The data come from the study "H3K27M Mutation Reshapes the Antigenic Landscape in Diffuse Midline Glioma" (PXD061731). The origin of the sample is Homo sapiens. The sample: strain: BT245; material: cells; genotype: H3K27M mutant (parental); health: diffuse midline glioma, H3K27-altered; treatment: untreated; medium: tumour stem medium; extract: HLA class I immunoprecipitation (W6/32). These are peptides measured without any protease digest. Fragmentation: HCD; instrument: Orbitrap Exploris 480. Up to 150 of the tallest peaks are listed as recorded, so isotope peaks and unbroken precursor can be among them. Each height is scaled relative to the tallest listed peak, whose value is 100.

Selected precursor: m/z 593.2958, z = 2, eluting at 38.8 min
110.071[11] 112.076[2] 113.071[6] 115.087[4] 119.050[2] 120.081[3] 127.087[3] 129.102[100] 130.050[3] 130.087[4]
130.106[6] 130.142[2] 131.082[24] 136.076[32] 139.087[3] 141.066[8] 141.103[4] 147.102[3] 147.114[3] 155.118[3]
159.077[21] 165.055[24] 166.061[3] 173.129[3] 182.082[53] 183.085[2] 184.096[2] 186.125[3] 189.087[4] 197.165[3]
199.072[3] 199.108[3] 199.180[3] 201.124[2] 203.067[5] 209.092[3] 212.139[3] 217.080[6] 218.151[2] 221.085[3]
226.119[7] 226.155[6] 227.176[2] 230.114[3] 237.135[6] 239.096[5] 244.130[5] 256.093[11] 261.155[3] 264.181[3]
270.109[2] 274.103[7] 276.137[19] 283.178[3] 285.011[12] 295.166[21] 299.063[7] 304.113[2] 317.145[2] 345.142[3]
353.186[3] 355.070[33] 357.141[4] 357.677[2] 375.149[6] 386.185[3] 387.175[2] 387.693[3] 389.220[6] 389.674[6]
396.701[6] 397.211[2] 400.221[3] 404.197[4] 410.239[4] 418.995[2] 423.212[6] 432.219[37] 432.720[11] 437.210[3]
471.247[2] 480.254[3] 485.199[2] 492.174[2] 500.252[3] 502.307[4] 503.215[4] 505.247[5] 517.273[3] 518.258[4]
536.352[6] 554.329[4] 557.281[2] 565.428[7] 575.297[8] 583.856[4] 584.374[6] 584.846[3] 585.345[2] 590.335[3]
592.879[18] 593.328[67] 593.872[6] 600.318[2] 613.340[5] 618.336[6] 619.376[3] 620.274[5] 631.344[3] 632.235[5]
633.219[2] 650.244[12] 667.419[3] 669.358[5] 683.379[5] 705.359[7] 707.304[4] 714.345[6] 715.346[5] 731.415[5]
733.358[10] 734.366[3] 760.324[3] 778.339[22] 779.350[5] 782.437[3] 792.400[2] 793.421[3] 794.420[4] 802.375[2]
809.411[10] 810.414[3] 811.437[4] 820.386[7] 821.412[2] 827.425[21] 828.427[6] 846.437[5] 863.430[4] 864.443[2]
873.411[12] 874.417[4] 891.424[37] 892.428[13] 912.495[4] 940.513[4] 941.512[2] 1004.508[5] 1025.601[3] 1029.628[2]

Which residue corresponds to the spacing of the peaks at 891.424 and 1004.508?
It works out to 113.084, which fits leucine or isoleucine (L/I) (residue mass 113.084).

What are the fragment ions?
{"182.082": "y1", "891.424": "b8", "136.076": "Y immonium", "131.082": "a2", "778.339": "b7", "159.077": "b2", "295.166": "y2", "827.425": "b8-CH4SO", "892.428": "b8 isotope", "873.411": "b8-H2O", "650.244": "b6", "256.093": "b3-H2O", "141.066": "b2-H2O", "274.103": "b3", "389.674": "b7++", "375.149": "b4", "389.220": "internal M[+15.9949]KL", "714.345": "b7-CH4SO", "828.427": "b8-CH4SO isotope", "683.379": "y5", "715.346": "b7-CH4SO isotope", "1004.508": "b9", "632.235": "b6-H2O", "505.247": "internal TQM[+15.9949]K", "940.513": "b9-CH4SO", "874.417": "b8-H2O isotope", "912.495": "y7", "404.197": "internal QM[+15.9949]K", "503.215": "b5", "794.420": "y6-NH3", "502.307": "internal M[+15.9949]KLL", "357.141": "b4-H2O", "811.437": "y6", "863.430": "a8", "760.324": "b7-H2O", "345.142": "internal DTQ", "437.210": "b8-H2O++", "941.512": "b9-CH4SO isotope", "633.219": "b6-NH3", "304.113": "internal SDT", "492.174": "internal DTQM[+15.9949]", "485.199": "b5-H2O", "183.085": "y1 isotope"}

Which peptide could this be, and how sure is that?
ASDTQM[+15.9949]KLLY
Match probability: 0.99
Runners-up: none in contention

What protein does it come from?
Transcription factor HES-5 (HES5, Q5TA89), residues 108 to 117.